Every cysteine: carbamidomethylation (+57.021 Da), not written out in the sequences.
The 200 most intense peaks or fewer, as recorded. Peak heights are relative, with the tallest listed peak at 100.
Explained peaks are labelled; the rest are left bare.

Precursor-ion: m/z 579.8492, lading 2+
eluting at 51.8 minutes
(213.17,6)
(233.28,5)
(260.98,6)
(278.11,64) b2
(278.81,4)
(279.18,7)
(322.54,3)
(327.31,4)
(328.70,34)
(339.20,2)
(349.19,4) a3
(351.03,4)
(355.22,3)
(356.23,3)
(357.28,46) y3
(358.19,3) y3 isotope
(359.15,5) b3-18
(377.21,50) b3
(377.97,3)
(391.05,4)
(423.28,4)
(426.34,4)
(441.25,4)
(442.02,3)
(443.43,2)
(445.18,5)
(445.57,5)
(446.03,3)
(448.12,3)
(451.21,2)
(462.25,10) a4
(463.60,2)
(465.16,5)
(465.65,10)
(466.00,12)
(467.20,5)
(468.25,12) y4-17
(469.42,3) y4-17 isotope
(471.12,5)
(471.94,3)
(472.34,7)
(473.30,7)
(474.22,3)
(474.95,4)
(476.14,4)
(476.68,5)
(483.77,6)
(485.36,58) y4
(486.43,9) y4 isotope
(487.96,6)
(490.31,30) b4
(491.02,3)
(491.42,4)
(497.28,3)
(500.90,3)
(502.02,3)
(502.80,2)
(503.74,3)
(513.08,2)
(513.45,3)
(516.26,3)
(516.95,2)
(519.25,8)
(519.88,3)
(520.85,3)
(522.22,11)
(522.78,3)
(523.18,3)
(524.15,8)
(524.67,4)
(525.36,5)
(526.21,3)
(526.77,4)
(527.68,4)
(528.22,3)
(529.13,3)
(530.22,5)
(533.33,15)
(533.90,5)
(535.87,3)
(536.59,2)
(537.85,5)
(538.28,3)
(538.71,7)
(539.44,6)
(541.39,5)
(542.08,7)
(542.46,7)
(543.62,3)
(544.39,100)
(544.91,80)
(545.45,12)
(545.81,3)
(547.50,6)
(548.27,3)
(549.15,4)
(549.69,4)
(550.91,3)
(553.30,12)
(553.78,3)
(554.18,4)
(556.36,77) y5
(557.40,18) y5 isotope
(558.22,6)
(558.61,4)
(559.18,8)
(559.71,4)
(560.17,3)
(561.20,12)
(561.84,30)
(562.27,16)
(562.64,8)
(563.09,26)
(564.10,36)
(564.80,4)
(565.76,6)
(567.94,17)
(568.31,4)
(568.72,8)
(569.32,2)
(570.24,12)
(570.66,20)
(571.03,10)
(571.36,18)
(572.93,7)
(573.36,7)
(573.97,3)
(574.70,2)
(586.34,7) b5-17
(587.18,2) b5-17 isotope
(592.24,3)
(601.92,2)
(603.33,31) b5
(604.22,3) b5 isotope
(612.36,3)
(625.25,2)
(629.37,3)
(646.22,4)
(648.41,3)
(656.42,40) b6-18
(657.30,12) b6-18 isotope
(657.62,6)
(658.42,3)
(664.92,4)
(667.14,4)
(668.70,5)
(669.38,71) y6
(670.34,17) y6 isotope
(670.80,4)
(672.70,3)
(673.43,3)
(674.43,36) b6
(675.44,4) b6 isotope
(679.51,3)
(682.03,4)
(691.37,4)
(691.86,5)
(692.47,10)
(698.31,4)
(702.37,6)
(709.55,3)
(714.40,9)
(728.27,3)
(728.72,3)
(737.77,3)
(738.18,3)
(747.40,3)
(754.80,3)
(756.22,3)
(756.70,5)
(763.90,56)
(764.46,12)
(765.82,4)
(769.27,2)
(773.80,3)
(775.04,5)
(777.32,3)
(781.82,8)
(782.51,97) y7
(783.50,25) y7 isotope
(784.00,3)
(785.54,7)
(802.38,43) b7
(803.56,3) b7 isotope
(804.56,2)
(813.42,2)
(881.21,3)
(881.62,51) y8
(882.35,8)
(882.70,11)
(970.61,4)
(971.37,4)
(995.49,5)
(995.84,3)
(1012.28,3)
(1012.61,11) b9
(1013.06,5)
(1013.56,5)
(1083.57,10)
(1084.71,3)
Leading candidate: YNVLLAQPLK
Est. probability: 0.99
Chemical formula: C55H91N13O14 | Error: +2.6 ppm | Intensity explained: 42%

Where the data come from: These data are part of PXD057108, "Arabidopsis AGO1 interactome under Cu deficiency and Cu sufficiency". In terms of species, the sample is from Arabidopsis thaliana. Sample conditions: strain: Col-0; material: seedlings; time: 12 days growth; extract: Strep-Tactin affinity purification of TST-AGO1 complexes. For digestion, trypsin was used. Fragmentation was carried out by CID, with Orbitrap Fusion as the instrument. Fragment m/z values are accurate only to about 0.5.